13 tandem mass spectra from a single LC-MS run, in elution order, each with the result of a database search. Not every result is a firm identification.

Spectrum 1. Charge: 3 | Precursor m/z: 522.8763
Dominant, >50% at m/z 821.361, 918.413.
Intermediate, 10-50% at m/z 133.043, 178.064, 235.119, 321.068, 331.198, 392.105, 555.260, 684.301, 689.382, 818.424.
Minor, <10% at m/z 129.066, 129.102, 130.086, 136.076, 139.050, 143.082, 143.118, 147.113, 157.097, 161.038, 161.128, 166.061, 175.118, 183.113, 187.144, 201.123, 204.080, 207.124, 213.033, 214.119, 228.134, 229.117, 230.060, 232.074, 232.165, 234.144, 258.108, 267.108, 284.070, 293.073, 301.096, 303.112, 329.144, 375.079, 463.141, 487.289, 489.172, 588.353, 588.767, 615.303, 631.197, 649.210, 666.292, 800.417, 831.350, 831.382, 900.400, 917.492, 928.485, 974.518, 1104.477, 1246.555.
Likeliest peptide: C(cam)C(cam)AAADPHEC(pam)YAK [75%]
Neutral mass: 1565.607 Da
Labelled peaks: y1 at 147.113, y4 at 555.260, y5 at 684.301, y6 at 821.361, y7 at 918.413, y9 at 1104.477, y11 at 1246.555, b2 at 321.068, b3 at 392.105, b4 at 463.141, b6 at 649.210, y1-18 at 129.102, y1-17 at 130.086, y2-17 at 201.123, y5-18 at 666.292, y7-18 at 900.400, b6-18 at 631.197, a1 at 133.043, a2 at 293.073, int. AA at 143.082, int. C(cam)A-28 at 204.080, int. PH-28 at 207.124, int. AAA at 214.119, int. C(cam)A at 232.074, int. PH at 235.119, int. AAD at 258.108, int. HE at 267.108, int. C(cam)AA at 303.112, int. AAAD at 329.144, imm Y at 136.076

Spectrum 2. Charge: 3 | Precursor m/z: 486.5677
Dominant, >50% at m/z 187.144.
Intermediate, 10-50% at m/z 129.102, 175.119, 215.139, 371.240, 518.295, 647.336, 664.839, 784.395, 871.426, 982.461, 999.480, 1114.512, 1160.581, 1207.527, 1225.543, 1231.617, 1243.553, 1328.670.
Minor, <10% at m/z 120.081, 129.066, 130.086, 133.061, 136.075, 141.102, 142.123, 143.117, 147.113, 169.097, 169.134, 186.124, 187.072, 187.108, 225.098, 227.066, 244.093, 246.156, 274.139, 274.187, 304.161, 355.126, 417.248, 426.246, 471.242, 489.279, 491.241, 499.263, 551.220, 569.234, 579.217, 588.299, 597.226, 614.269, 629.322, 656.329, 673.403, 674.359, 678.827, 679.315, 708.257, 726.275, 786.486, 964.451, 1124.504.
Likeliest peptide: TLEN(deam)QSHETLER [98%]
PTMs: deamidation on N4
Calculated monoisotopic mass: 1456.6794 Da
Protein: Nestin (NES, P48681)
Neutral mass: 1456.681 Da
Labelled peaks: y1 at 175.119, y2 at 304.161, y3 at 417.248, y4 at 518.295, y5 at 647.336, y6 at 784.395, y7 at 871.426, y8 at 999.480, y9 at 1114.512, y10 at 1243.553, y11(2+) at 678.827, b2 at 215.139, y5-18 at 629.322, y8-17 at 982.461, y8-18(2+) at 491.241, y10-18 at 1225.543, a2 at 187.144, int. SH at 225.098, int. N(deam)Q at 244.093

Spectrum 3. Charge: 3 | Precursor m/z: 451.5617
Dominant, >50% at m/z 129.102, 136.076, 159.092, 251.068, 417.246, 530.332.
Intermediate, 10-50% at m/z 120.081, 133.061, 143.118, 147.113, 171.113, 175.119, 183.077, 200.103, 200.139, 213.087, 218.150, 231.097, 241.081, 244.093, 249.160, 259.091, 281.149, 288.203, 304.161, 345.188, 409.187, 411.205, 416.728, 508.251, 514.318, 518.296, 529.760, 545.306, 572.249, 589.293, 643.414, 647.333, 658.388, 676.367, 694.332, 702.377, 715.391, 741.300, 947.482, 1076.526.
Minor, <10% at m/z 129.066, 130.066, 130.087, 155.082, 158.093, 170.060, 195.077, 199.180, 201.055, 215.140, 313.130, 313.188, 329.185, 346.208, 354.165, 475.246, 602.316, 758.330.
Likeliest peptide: YLEN(deam)GKETLQ(deam)R [99%]
PTMs: deamidation on N4 and deamidation on Q10
Calculated monoisotopic mass: 1351.6620 Da
Neutral mass: 1351.663 Da
Labelled peaks: y1 at 175.119, y2 at 304.161, y3 at 417.246, y4 at 518.296, y5 at 647.333, y7(2+) at 416.728, y8 at 947.482, y9 at 1076.526, y1-17 at 158.093, y9-18(2+) at 529.760, b7-18(2+) at 409.187, a2 at 249.160, imm Y at 136.076

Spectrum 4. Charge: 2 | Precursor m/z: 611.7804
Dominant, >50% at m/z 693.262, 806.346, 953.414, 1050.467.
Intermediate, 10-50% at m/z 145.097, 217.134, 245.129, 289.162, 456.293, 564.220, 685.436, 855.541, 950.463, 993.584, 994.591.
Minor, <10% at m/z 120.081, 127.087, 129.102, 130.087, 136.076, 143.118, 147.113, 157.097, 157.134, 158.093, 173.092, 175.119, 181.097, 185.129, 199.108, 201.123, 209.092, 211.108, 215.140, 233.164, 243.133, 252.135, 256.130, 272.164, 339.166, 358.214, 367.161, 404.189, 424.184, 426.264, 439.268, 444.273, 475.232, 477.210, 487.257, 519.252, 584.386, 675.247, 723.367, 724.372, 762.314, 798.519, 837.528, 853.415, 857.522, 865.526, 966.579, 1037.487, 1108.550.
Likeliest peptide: ATPFIEC(cam)N(deam)GGR [99%]
PTMs: carbamidomethylation on C7 and deamidation on N8
Calculated monoisotopic mass: 1221.5448 Da
Protein: Collagen alpha-2(IV) chain (COL4A2, P08572)
Neutral mass: 1221.546 Da
Labelled peaks: y1 at 175.119, y3 at 289.162, y4 at 404.189, y5 at 564.220, y6 at 693.262, y7 at 806.346, y8 at 953.414, y8(2+) at 477.210, y9 at 1050.467, b2 at 173.092, y1-17 at 158.093, y6-18 at 675.247, b3-18 at 252.135, a2 at 145.097, int. TP-18 at 181.097, int. TP at 199.108, int. IE-28 at 215.140, int. PF-28 at 217.134, int. IE at 243.133, int. PF at 245.129, int. PFI at 358.214, int. PFIE at 487.257, int. PFIEC(cam)N(deam) at 762.314, imm F at 120.081

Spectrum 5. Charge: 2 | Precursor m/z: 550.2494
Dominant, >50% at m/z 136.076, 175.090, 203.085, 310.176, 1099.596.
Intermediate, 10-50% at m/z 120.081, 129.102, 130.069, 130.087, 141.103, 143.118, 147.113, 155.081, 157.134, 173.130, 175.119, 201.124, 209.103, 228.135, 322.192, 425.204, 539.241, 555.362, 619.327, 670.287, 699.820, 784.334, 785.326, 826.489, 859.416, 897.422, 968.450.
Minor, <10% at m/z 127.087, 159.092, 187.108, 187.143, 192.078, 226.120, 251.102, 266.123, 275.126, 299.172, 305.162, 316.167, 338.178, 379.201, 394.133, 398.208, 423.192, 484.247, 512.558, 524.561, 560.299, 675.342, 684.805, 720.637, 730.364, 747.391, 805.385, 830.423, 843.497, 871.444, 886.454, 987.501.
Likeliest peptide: MALNMNN(deam)YK [98%]
PTMs: deamidation on N7
Calculated monoisotopic mass: 1098.4838 Da
Protein: Isoform 2 of Nebulette (NEBL, O76041-2)
Neutral mass: 1098.484 Da
Labelled peaks: y1 at 147.113, y2 at 310.176, y3 at 425.204, y4 at 539.241, y5 at 670.287, y6 at 784.334, y7 at 897.422, y8 at 968.450, b2 at 203.085, b3 at 316.167, y1-18 at 129.102, y1-17 at 130.087, a2 at 175.090, int. ALN at 299.172, imm Y at 136.076

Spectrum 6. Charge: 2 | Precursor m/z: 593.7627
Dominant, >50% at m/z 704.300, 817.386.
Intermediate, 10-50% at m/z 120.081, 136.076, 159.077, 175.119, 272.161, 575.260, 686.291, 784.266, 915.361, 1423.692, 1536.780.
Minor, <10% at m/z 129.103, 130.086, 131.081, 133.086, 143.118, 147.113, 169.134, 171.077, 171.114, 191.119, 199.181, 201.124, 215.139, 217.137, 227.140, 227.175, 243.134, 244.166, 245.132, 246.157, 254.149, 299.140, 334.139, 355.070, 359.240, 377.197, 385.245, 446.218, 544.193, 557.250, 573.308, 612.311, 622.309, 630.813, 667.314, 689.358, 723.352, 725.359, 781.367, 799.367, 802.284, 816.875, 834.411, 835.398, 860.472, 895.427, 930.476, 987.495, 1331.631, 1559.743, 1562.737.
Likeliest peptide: TGILEES(ph)MAR [99%]
PTMs: phosphorylation on S7
Calculated monoisotopic mass: 1185.5101 Da
Protein: Synaptopodin (SYNPO, Q8N3V7)
Neutral mass: 1185.511 Da
Labelled peaks: y1 at 175.119, y2 at 246.157, y3 at 377.197, y4 at 544.193, y6 at 802.284, y7 at 915.361, b2 at 159.077, b3 at 272.161, b4 at 385.245, y4-98 at 446.218, y5-98 at 575.260, y6-98 at 704.300, y6-18 at 784.266, y7-98 at 817.386, y8-98 at 930.476, y9-98 at 987.495, b3-18 at 254.149, a2 at 131.081, a3 at 244.166, int. GI-28 at 143.118, int. GI at 171.114, int. IL-28 at 199.181, int. LE-28 at 215.139, int. IL at 227.175, int. LE at 243.134

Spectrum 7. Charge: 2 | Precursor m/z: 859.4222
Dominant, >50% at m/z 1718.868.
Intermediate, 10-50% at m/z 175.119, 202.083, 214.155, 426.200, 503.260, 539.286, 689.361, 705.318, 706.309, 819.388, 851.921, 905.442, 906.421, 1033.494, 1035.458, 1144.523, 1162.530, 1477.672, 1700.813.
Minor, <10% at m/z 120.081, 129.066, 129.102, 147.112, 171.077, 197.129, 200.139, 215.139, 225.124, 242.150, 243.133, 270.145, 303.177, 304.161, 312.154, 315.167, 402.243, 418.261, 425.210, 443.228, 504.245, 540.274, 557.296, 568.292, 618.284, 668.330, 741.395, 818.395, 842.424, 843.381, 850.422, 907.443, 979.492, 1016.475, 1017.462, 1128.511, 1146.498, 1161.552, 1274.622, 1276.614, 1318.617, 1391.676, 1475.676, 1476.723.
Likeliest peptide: QISN(deam)LQQSISDAEQR [80%]; alternatively Q(deam)ISNLQQSISDAEQR [5%]; alternatively QISNLQ(deam)QSISDAEQR [5%]
Same sequence; the site is what is uncertain.
Protein: Keratin, type II cytoskeletal 1 (KRT1, P04264)
Neutral mass: 1716.830 Da
Labelled peaks (top candidate): y1 at 175.119, y2 at 303.177, y4 at 503.260, y5 at 618.284, y6 at 705.318, y7 at 818.395, y8 at 905.442, y9 at 1033.494, y10 at 1161.552, y11 at 1274.622, b2 at 242.150, b5 at 557.296, y9-17 at 1016.475, y10-17 at 1144.523, b2-17 at 225.124, b3-17 at 312.154, b4-18 at 426.200, b5-18 at 539.286, b5-17 at 540.274, b6-17 at 668.330, a2 at 214.155, p-18(2+) at 850.422

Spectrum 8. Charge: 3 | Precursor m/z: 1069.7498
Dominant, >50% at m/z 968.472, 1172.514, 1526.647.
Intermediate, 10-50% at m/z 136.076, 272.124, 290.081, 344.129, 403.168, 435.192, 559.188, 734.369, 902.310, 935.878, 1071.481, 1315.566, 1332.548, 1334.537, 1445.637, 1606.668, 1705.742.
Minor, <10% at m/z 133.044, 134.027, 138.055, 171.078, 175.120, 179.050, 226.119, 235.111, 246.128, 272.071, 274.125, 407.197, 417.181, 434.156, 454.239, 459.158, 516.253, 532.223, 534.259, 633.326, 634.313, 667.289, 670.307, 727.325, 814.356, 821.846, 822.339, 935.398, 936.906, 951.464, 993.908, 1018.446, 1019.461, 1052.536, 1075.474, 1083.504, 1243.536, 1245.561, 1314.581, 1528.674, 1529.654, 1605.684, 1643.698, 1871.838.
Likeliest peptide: C(cam)Q(deam)LC(cam)EC(cam)SGNIDPMDPDAC(cam)DPHTGQC(cam)LR [90%]
PTMs: carbamidomethylation on C1, deamidation on Q2, carbamidomethylation on C4, carbamidomethylation on C6, carbamidomethylation on C18 and carbamidomethylation on C25
Calculated monoisotopic mass: 3206.2290 Da
Protein: Laminin subunit beta-2 (LAMB2, P55268)
Neutral mass: 3206.228 Da
Labelled peaks: y1 at 175.120, y5 at 633.326, y6 at 734.369, y8 at 968.472, y9 at 1083.504, y10 at 1243.536, y11 at 1314.581, y13 at 1526.647, y16(2+) at 935.398, b2 at 290.081, b3 at 403.168, y8-17 at 951.464, b2-18 at 272.071, a1 at 133.044, int. DPM at 344.129, int. DPMD at 459.158, int. PDAC(cam)D at 559.188

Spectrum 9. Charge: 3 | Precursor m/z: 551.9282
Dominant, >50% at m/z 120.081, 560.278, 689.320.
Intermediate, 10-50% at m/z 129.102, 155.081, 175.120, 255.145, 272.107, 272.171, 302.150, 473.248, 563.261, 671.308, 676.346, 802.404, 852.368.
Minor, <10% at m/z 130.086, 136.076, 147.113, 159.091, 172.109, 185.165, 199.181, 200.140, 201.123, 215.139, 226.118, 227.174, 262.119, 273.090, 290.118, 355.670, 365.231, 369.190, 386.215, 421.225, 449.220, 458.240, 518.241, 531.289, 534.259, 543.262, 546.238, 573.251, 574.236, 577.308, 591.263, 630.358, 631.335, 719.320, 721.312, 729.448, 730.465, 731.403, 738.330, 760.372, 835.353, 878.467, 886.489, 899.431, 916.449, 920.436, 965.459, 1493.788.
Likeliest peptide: unassigned
Neutral mass: 1652.763 Da

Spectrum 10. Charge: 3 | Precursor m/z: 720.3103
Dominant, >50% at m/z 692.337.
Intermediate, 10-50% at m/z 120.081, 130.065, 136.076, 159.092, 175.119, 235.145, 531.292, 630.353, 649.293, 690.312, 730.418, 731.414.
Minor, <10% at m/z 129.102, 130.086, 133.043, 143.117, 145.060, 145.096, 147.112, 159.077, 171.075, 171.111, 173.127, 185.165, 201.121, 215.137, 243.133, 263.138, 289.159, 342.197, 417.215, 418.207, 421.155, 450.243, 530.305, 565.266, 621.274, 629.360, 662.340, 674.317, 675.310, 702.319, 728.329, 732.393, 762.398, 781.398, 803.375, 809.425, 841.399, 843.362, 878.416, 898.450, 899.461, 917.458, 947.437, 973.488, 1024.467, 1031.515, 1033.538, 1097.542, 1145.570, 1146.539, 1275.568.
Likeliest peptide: VYC(cam)DMN(deam)TEN(deam)GGWTVIQNR [85%]
PTMs: carbamidomethylation on C3, deamidation on N6 and deamidation on N9
Calculated monoisotopic mass: 2157.9096 Da
Protein: Fibrinogen beta chain (FGB, P02675)
Neutral mass: 2157.909 Da
Labelled peaks: y1 at 175.119, y2 at 289.159, y3 at 417.215, y4 at 530.305, y6 at 730.418, y10 at 1145.570, b2 at 263.138, y7-17 at 899.461, y7-17(2+) at 450.243, a2 at 235.145, imm C(cam) at 133.043, imm Y at 136.076, imm W at 159.092

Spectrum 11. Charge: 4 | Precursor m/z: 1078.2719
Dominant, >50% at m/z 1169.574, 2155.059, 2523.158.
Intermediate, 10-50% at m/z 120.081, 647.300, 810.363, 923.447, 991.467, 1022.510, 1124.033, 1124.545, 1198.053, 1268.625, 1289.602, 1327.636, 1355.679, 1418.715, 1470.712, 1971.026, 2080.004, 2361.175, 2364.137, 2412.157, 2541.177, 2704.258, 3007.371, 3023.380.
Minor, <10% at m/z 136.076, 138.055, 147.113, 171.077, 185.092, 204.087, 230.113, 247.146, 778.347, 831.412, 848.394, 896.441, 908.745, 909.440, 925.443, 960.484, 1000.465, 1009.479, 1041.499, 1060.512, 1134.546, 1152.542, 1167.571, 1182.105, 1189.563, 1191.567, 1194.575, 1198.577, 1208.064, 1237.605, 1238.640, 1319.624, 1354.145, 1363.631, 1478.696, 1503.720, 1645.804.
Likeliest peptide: QTITFQ(deam)EC(cam)VHDDSRPALPSTQQLSVDSVFVLYNQEEK [40%]; alternatively QTITFQEC(cam)VHDDSRPALPSTQ(deam)QLSVDSVFVLYNQEEK [10%]; alternatively QTITFQEC(cam)VHDDSRPALPSTQQ(deam)LSVDSVFVLYNQEEK [10%]; alternatively Q(deam)TITFQEC(cam)VHDDSRPALPSTQQLSVDSVFVLYNQEEK [5%]
Same sequence; the site is what is uncertain.
Neutral mass: 4309.058 Da
Labelled peaks (top candidate): y1 at 147.113, y5 at 647.300, y6 at 810.363, y7 at 923.447, y8 at 1022.510, y9 at 1169.574, y11 at 1355.679, y12 at 1470.712, y33(3+) at 1289.602, b2 at 230.113, b17(2+) at 1000.465, b22 at 2541.177, b23(2+) at 1327.636, b31(3+) at 1167.571, y9-17 at 1152.542, b17-18(2+) at 991.467, b21-18(2+) at 1198.053, b22-18 at 2523.158, int. PS at 185.092, int. VF at 247.146, imm F at 120.081, imm Y at 136.076

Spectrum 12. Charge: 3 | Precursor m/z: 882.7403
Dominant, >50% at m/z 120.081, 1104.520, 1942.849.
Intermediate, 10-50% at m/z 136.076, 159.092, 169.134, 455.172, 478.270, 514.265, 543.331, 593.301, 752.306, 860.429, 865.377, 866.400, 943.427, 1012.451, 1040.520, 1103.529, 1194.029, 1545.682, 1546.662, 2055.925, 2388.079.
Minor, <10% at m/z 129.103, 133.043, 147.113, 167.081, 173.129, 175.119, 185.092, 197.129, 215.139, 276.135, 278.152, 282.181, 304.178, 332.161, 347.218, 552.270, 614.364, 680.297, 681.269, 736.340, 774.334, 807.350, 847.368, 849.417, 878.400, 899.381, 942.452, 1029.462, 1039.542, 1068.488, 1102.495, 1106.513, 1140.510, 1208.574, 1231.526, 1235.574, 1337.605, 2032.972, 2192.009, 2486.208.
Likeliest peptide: NDYSYWLSTPALMPM(ox)N(deam)MAPITGR [55%]; alternatively NDYSYWLSTPALMP(ox)MN(deam)MAPITGR [20%]
Same sequence; the site is what is uncertain.
Neutral mass: 2645.199 Da
Labelled peaks (top candidate): y1 at 175.119, y5 at 543.331, y6 at 614.364, y8 at 860.429, y10 at 1104.520, y11 at 1235.574, y10-64 at 1040.520, int. PAL at 282.181, imm Y at 136.076, imm W at 159.092

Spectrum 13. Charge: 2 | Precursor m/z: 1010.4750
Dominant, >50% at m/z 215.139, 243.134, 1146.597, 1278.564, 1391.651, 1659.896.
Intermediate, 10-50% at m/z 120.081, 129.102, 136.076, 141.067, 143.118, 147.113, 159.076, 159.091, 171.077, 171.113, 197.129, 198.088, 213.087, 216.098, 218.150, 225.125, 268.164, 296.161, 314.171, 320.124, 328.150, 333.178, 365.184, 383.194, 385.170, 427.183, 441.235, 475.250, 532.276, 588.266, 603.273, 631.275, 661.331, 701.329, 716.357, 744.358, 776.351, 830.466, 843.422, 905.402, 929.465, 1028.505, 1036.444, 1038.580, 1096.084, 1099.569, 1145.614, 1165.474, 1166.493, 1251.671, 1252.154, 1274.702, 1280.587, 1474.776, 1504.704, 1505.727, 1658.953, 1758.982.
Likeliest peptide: MGPTELLIEMEDWK(fo)GDK [80%]; alternatively MGPTELLIEMEDWKGDK(fo) [5%]
Same sequence; the site is what is uncertain.
Protein: Fibrinogen beta chain (FGB, P02675)
Neutral mass: 2018.935 Da
Labelled peaks (top candidate): y1 at 147.113, y4 at 475.250, y5 at 661.331, y6 at 776.351, y7 at 905.402, y8 at 1036.444, y9 at 1165.474, y10 at 1278.564, y11 at 1391.651, y1-18 at 129.102, y10-17(2+) at 631.275, y12-17(2+) at 744.358, int. PTE at 328.150, int. GPTE at 385.170, int. PTEL at 441.235, imm W at 159.091

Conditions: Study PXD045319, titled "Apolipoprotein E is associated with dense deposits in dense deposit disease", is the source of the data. Source organism: Homo sapiens. Protease: trypsin.